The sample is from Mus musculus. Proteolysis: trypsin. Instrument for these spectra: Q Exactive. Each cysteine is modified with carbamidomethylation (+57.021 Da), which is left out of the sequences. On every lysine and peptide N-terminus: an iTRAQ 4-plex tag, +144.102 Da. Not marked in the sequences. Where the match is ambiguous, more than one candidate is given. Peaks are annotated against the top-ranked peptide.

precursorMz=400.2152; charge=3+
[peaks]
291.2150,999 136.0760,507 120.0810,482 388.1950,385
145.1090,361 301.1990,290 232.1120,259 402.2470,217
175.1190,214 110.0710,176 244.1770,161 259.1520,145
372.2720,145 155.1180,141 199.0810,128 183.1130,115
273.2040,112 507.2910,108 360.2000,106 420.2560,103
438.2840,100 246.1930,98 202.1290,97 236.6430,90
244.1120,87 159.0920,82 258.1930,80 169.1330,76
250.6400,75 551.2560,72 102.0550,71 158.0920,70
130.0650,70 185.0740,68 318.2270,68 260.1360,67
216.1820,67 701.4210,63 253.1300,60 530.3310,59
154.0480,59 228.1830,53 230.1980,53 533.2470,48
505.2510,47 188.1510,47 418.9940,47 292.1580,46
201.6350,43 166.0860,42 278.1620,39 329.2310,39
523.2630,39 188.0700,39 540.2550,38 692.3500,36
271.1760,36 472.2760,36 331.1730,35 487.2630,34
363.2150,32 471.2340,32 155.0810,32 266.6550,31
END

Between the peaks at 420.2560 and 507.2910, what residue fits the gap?
Between the peaks lies a gap of 87.0350, matching serine (S), for which the residue mass is 87.0320.

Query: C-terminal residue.
K, that is, lysine.

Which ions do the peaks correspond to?
y1 = 291.2150, y2 = 420.2560, y3 = 507.2910, b1 = 244.1770, b4 = 692.3500, y1-H2O = 273.2040, y2-H2O = 402.2470, a1 = 216.1820, E immonium = 102.0550, F immonium = 120.0810, W immonium = 159.0920, cleaved tag = 145.1090

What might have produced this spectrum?
VWFDSEK
Estimated confidence: 95%

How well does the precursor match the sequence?
The deviation from the calculated m/z of 400.2164 is -3.0 ppm.